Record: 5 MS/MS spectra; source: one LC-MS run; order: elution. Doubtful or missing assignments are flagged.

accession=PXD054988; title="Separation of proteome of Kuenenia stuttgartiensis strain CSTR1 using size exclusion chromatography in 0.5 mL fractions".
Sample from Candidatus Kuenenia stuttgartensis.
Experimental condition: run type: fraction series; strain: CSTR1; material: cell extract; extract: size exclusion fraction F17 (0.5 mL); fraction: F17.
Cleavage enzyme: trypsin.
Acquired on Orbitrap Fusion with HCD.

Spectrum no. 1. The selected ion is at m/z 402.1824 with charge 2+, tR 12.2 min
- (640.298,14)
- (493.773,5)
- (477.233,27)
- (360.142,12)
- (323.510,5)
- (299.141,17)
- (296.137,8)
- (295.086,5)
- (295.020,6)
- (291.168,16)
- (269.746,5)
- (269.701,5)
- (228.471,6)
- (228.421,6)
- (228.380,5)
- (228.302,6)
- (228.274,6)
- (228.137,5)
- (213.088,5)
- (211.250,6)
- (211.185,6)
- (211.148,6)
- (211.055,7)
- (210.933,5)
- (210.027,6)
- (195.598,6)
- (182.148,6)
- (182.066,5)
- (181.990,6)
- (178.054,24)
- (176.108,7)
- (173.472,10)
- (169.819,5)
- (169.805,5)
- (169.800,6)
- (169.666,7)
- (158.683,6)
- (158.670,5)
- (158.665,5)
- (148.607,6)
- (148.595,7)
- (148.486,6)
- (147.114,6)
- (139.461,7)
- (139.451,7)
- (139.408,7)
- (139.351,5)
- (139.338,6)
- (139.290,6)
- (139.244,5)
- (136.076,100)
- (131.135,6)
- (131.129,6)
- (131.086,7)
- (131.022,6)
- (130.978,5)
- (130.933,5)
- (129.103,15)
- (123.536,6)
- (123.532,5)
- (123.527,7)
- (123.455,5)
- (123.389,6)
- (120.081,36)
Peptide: YYGEGSK
Match confidence: 60%
Peaks accounted for:
- (640.298,14) <y6>
- (493.773,5) <?>
- (477.233,27) <y5>
- (360.142,12) <?>
- (323.510,5) <?>
- (299.141,17) <a2>
- (296.137,8) <?>
- (295.086,5) <?>
- (295.020,6) <?>
- (291.168,16) <y3>
- (269.746,5) <?>
- (269.701,5) <?>
- (228.471,6) <?>
- (228.421,6) <?>
- (228.380,5) <?>
- (228.302,6) <?>
- (228.274,6) <?>
- (228.137,5) <?>
- (213.088,5) <?>
- (211.250,6) <?>
- (211.185,6) <?>
- (211.148,6) <?>
- (211.055,7) <?>
- (210.933,5) <?>
- (210.027,6) <?>
- (195.598,6) <?>
- (182.148,6) <?>
- (182.066,5) <?>
- (181.990,6) <?>
- (178.054,24) <?>
- (176.108,7) <?>
- (173.472,10) <?>
- (169.819,5) <?>
- (169.805,5) <?>
- (169.800,6) <?>
- (169.666,7) <?>
- (158.683,6) <?>
- (158.670,5) <?>
- (158.665,5) <?>
- (148.607,6) <?>
- (148.595,7) <?>
- (148.486,6) <?>
- (147.114,6) <y1>
- (139.461,7) <?>
- (139.451,7) <?>
- (139.408,7) <?>
- (139.351,5) <?>
- (139.338,6) <?>
- (139.290,6) <?>
- (139.244,5) <?>
- (136.076,100) <imm(Y)>
- (131.135,6) <?>
- (131.129,6) <?>
- (131.086,7) <?>
- (131.022,6) <?>
- (130.978,5) <?>
- (130.933,5) <?>
- (129.103,15) <y1-H2O>
- (123.536,6) <?>
- (123.532,5) <?>
- (123.527,7) <?>
- (123.455,5) <?>
- (123.389,6) <?>
- (120.081,36) <?>

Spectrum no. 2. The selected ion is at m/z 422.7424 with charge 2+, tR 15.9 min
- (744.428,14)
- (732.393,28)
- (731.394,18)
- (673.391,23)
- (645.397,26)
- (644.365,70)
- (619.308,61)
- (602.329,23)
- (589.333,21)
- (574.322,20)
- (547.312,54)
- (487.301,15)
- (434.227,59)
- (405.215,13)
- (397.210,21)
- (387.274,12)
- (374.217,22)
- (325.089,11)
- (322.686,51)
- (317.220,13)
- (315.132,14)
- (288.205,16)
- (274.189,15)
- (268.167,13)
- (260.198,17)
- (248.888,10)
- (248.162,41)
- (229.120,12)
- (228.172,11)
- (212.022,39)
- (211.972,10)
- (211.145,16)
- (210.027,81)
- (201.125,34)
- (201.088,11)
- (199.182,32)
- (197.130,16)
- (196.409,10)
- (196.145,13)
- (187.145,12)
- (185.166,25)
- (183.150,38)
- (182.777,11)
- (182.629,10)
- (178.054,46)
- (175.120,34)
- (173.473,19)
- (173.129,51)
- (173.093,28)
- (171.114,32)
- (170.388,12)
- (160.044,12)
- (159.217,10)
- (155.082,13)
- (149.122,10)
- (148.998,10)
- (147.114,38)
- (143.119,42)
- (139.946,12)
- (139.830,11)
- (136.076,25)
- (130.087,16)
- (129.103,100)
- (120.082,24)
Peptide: ISPLGETK
Match confidence: 99%
Explained intensity: 35%; Bond coverage: 6 of 7; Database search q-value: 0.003; Organism: Kuenenia stuttgartiensis
Peaks accounted for:
- (744.428,14) <?>
- (732.393,28) <?>
- (731.394,18) <y7>
- (673.391,23) <?>
- (645.397,26) <?>
- (644.365,70) <y6>
- (619.308,61) <?>
- (602.329,23) <?>
- (589.333,21) <?>
- (574.322,20) <?>
- (547.312,54) <y5>
- (487.301,15) <?>
- (434.227,59) <y4>
- (405.215,13) <?>
- (397.210,21) <int. PLGE>
- (387.274,12) <?>
- (374.217,22) <?>
- (325.089,11) <?>
- (322.686,51) <y6 2+>
- (317.220,13) <?>
- (315.132,14) <?>
- (288.205,16) <?>
- (274.189,15) <?>
- (268.167,13) <int. PLG>
- (260.198,17) <?>
- (248.888,10) <?>
- (248.162,41) <y2>
- (229.120,12) <?>
- (228.172,11) <?>
- (212.022,39) <?>
- (211.972,10) <?>
- (211.145,16) <?>
- (210.027,81) <?>
- (201.125,34) <b2>
- (201.088,11) <?>
- (199.182,32) <?>
- (197.130,16) <?>
- (196.409,10) <?>
- (196.145,13) <?>
- (187.145,12) <?>
- (185.166,25) <?>
- (183.150,38) <?>
- (182.777,11) <?>
- (182.629,10) <?>
- (178.054,46) <?>
- (175.120,34) <?>
- (173.473,19) <?>
- (173.129,51) <a2>
- (173.093,28) <?>
- (171.114,32) <?>
- (170.388,12) <?>
- (160.044,12) <?>
- (159.217,10) <?>
- (155.082,13) <?>
- (149.122,10) <?>
- (148.998,10) <?>
- (147.114,38) <y1>
- (143.119,42) <?>
- (139.946,12) <?>
- (139.830,11) <?>
- (136.076,25) <?>
- (130.087,16) <y1-NH3>
- (129.103,100) <y1-H2O>
- (120.082,24) <?>

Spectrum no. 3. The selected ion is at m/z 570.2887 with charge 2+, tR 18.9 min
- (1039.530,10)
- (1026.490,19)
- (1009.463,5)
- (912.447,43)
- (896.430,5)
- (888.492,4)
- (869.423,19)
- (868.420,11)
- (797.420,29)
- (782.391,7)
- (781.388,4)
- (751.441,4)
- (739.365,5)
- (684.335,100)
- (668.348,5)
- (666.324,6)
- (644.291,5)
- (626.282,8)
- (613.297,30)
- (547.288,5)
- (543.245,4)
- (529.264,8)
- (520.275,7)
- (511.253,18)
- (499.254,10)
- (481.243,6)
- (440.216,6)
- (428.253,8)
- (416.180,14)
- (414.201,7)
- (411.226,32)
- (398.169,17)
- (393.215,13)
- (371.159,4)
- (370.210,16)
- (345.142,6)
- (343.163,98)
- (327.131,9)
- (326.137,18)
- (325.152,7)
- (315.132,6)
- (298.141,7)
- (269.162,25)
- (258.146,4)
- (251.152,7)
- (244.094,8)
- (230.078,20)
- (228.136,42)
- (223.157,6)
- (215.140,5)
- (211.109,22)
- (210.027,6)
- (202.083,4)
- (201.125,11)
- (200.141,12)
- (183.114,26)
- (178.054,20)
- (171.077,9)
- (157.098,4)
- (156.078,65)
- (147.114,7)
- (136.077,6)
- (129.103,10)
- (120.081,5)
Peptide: LNDIANETIH
Match confidence: 99%
Explained intensity: 66%; Bond coverage: 9 of 9; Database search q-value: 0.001; Organism: Kuenenia stuttgartiensis
Peaks accounted for:
- (1039.530,10) <?>
- (1026.490,19) <y9>
- (1009.463,5) <y9-NH3>
- (912.447,43) <y8>
- (896.430,5) <?>
- (888.492,4) <?>
- (869.423,19) <?>
- (868.420,11) <?>
- (797.420,29) <y7>
- (782.391,7) <?>
- (781.388,4) <?>
- (751.441,4) <?>
- (739.365,5) <?>
- (684.335,100) <y6>
- (668.348,5) <?>
- (666.324,6) <y6-H2O>
- (644.291,5) <?>
- (626.282,8) <?>
- (613.297,30) <y5>
- (547.288,5) <?>
- (543.245,4) <?>
- (529.264,8) <?>
- (520.275,7) <?>
- (511.253,18) <?>
- (499.254,10) <y4>
- (481.243,6) <y4-H2O>
- (440.216,6) <?>
- (428.253,8) <?>
- (416.180,14) <int. ANET>
- (414.201,7) <int. NDIA>
- (411.226,32) <?>
- (398.169,17) <?>
- (393.215,13) <?>
- (371.159,4) <?>
- (370.210,16) <y3>
- (345.142,6) <int. NET>
- (343.163,98) <b3>
- (327.131,9) <int. NET-H2O>
- (326.137,18) <b3-NH3>
- (325.152,7) <b3-H2O>
- (315.132,6) <int. ANE>
- (298.141,7) <?>
- (269.162,25) <y2>
- (258.146,4) <?>
- (251.152,7) <y2-H2O>
- (244.094,8) <int. NE>
- (230.078,20) <int. ND>
- (228.136,42) <b2>
- (223.157,6) <?>
- (215.140,5) <int. TI>
- (211.109,22) <b2-NH3>
- (210.027,6) <?>
- (202.083,4) <int. ND-CO>
- (201.125,11) <?>
- (200.141,12) <a2>
- (183.114,26) <?>
- (178.054,20) <?>
- (171.077,9) <?>
- (157.098,4) <?>
- (156.078,65) <y1>
- (147.114,7) <?>
- (136.077,6) <?>
- (129.103,10) <?>
- (120.081,5) <?>

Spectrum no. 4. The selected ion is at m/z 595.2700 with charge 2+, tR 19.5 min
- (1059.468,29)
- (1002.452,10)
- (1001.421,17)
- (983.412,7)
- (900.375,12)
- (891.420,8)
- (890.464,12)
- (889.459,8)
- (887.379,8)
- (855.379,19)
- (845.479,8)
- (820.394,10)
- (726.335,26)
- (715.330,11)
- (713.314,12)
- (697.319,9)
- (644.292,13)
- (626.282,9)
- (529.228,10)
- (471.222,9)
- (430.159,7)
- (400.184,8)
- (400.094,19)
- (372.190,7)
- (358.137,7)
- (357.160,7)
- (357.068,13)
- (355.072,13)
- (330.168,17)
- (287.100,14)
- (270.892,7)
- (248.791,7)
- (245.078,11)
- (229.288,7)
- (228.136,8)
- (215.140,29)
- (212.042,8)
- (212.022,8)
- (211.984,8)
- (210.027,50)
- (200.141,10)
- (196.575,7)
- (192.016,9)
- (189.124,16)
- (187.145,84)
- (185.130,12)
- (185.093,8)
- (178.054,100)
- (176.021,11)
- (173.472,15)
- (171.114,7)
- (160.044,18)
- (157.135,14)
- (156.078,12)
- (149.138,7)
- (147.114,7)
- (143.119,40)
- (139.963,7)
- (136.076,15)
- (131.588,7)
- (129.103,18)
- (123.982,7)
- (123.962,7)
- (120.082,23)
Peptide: TLDEGQAGDNLG
Match confidence: 99%
Explained intensity: 28%; Bond coverage: 6 of 11; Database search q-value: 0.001
Peaks accounted for:
- (1059.468,29) <?>
- (1002.452,10) <?>
- (1001.421,17) <b10>
- (983.412,7) <b10-H2O>
- (900.375,12) <?>
- (891.420,8) <?>
- (890.464,12) <?>
- (889.459,8) <?>
- (887.379,8) <b9>
- (855.379,19) <?>
- (845.479,8) <?>
- (820.394,10) <?>
- (726.335,26) <?>
- (715.330,11) <b7>
- (713.314,12) <?>
- (697.319,9) <b7-H2O>
- (644.292,13) <b6>
- (626.282,9) <b6-H2O>
- (529.228,10) <y6-NH3>
- (471.222,9) <?>
- (430.159,7) <int. DEGQ>
- (400.184,8) <y4-H2O>
- (400.094,19) <?>
- (372.190,7) <?>
- (358.137,7) <int. AGDN>
- (357.160,7) <?>
- (357.068,13) <?>
- (355.072,13) <?>
- (330.168,17) <b3>
- (287.100,14) <int. GDN>
- (270.892,7) <?>
- (248.791,7) <?>
- (245.078,11) <?>
- (229.288,7) <?>
- (228.136,8) <?>
- (215.140,29) <b2>
- (212.042,8) <?>
- (212.022,8) <?>
- (211.984,8) <?>
- (210.027,50) <?>
- (200.141,10) <?>
- (196.575,7) <?>
- (192.016,9) <?>
- (189.124,16) <y2>
- (187.145,84) <a2>
- (185.130,12) <?>
- (185.093,8) <?>
- (178.054,100) <?>
- (176.021,11) <?>
- (173.472,15) <?>
- (171.114,7) <y2-H2O>
- (160.044,18) <?>
- (157.135,14) <?>
- (156.078,12) <?>
- (149.138,7) <?>
- (147.114,7) <?>
- (143.119,40) <?>
- (139.963,7) <?>
- (136.076,15) <?>
- (131.588,7) <?>
- (129.103,18) <?>
- (123.982,7) <?>
- (123.962,7) <?>
- (120.082,23) <?>

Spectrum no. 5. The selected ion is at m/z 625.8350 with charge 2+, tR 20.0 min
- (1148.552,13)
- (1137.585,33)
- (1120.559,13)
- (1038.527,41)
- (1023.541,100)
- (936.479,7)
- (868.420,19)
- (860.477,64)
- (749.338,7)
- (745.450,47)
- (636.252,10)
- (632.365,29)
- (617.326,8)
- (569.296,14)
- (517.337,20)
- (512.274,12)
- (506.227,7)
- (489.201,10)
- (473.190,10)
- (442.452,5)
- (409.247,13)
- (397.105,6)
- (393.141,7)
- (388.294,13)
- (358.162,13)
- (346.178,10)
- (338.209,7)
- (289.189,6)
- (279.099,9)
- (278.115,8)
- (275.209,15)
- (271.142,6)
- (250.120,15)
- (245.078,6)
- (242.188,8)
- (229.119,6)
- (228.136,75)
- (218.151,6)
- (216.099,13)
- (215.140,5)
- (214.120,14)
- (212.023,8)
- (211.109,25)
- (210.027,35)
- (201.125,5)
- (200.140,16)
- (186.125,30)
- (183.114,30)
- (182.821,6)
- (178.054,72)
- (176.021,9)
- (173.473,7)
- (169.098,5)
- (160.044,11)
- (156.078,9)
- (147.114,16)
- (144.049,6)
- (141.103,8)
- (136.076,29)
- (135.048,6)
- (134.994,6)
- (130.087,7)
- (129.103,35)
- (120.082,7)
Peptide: LNYDIDELKK
Match confidence: 99%
Explained intensity: 60%; Bond coverage: 9 of 9; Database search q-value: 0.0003; Organism: Kuenenia stuttgartiensis
Peaks accounted for:
- (1148.552,13) <?>
- (1137.585,33) <y9>
- (1120.559,13) <y9-NH3>
- (1038.527,41) <?>
- (1023.541,100) <y8>
- (936.479,7) <?>
- (868.420,19) <?>
- (860.477,64) <y7>
- (749.338,7) <?>
- (745.450,47) <y6>
- (636.252,10) <?>
- (632.365,29) <y5>
- (617.326,8) <prec-NH3 2+>
- (569.296,14) <y9 2+>
- (517.337,20) <y4>
- (512.274,12) <y8 2+>
- (506.227,7) <b4>
- (489.201,10) <b4-NH3>
- (473.190,10) <int. DIDE>
- (442.452,5) <?>
- (409.247,13) <?>
- (397.105,6) <?>
- (393.141,7) <int. NYD>
- (388.294,13) <y3>
- (358.162,13) <int. IDE>
- (346.178,10) <?>
- (338.209,7) <?>
- (289.189,6) <?>
- (279.099,9) <int. YD>
- (278.115,8) <int. NY>
- (275.209,15) <y2>
- (271.142,6) <?>
- (250.120,15) <int. NY-CO>
- (245.078,6) <int. DE>
- (242.188,8) <int. LK>
- (229.119,6) <int. DI>
- (228.136,75) <b2>
- (218.151,6) <?>
- (216.099,13) <?>
- (215.140,5) <?>
- (214.120,14) <?>
- (212.023,8) <?>
- (211.109,25) <b2-NH3>
- (210.027,35) <?>
- (201.125,5) <int. DI-CO>
- (200.140,16) <a2>
- (186.125,30) <?>
- (183.114,30) <?>
- (182.821,6) <?>
- (178.054,72) <?>
- (176.021,9) <?>
- (173.473,7) <?>
- (169.098,5) <?>
- (160.044,11) <?>
- (156.078,9) <?>
- (147.114,16) <y1>
- (144.049,6) <?>
- (141.103,8) <?>
- (136.076,29) <imm(Y)>
- (135.048,6) <?>
- (134.994,6) <?>
- (130.087,7) <y1-NH3>
- (129.103,35) <y1-H2O>
- (120.082,7) <?>